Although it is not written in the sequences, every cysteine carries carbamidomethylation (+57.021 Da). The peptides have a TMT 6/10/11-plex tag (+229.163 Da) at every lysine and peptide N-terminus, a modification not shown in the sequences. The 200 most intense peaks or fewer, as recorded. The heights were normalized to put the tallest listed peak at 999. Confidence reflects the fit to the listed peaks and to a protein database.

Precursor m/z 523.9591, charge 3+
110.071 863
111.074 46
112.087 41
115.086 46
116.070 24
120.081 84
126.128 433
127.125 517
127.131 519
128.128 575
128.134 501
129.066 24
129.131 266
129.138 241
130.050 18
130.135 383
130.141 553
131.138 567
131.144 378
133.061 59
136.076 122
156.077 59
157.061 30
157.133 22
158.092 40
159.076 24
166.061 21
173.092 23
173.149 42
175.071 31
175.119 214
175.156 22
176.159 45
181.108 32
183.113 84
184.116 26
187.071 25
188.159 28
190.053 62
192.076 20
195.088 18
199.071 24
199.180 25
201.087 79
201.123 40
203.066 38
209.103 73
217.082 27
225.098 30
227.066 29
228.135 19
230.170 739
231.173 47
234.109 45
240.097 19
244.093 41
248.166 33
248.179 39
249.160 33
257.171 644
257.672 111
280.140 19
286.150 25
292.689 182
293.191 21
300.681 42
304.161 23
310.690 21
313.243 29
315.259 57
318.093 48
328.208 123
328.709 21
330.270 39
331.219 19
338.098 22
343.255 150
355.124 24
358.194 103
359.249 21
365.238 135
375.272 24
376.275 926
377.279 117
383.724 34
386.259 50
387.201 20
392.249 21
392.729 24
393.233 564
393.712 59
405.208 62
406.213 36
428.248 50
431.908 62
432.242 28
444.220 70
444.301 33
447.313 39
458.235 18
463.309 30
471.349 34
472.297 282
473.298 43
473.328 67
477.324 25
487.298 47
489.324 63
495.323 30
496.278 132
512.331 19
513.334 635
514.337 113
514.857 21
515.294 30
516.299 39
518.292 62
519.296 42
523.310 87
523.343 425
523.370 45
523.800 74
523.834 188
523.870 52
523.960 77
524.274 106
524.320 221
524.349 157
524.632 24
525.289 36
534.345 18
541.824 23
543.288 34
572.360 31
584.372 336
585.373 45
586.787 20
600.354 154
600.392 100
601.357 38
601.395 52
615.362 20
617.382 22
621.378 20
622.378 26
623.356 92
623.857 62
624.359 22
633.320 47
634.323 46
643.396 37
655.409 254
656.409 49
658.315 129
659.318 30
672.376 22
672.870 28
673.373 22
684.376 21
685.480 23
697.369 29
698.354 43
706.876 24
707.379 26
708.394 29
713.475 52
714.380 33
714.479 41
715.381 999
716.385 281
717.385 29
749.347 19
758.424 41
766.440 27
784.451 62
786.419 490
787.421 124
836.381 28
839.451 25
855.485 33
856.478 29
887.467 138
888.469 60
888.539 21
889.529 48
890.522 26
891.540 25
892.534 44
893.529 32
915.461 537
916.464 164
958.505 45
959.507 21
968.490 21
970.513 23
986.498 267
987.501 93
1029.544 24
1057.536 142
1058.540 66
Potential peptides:
- LEQDAEAAHK, high
PTMs: only the fixed ones | Chemical formula: C62[13C]8H114N16[15N]2O22 | Theoretical neutral mass: 1568.8564 Da | Explained intensity: 70% | Bonds covered: 9 of 9 | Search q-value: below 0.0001 | Taxon: Mus musculus | Neutral mass: 1568.855 Da | Stretches of unproven order: none
What each peak is: b4 (715.381), y1 (376.275), immonium H (110.071), cleaved tag (230.170), y2^2 (257.171), y2 (513.334), reporter (128.128), reporter (131.138), reporter (130.141), b6 (915.461), reporter (127.131), reporter (127.125), reporter (128.134), b5 (786.419), reporter (126.128), reporter (130.135), reporter (131.144), y3 (584.372), b2 (472.297), b4 13C (716.385), b7 (986.498), reporter (129.131), y4 (655.409), reporter (129.138), y3^2 (292.689), b6 13C (916.464), b3 (600.354), b1 (343.255), b8 (1057.536), a6 (887.467), b5 13C (787.421), y4^2 (328.208), y1 13C (377.279), y2 13C (514.337), y2^2 13C (257.672), b7 13C (987.501), int(AE) (201.087), p^3 (523.960), int(AH) (209.103), b8 13C (1058.540), y5 (784.451), a6 13C (888.469), a1 (315.259), y6^2 (428.248), y4 13C (656.409), cleaved tag 13C (231.173), immonium H 13C (111.074), a7 (958.505), y3 13C (585.373), b4-17 (698.354), b2 13C (473.298), a5 (758.424), int(QD) (244.093), b3 13C (601.357), y5-18^2 (383.724), y6 (855.485), a2 (444.301), int(AH-28) (181.108), a3 (572.360), y2-18 (495.323), b4-18 (697.369), b4 13C2 (717.385), y5-18 (766.440), int(DA) (187.071), y5^2 (392.729), int(DA-28) (159.076), a8 (1029.544), y7 (970.513), int(AE-28) (173.092), y4^2 13C (328.709), a7 13C (959.507), b7-18 (968.490), y3^2 13C (293.191), y1-17 (359.249), int(AAH) (280.140)

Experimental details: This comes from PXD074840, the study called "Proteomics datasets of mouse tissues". Species sampled: Mus musculus. Recorded for this sample: strain: C57BL/6N; sex: male and female mixed in TMT set. The proteins were cleaved with trypsin. Setup: Orbitrap Exploris 240, HCD.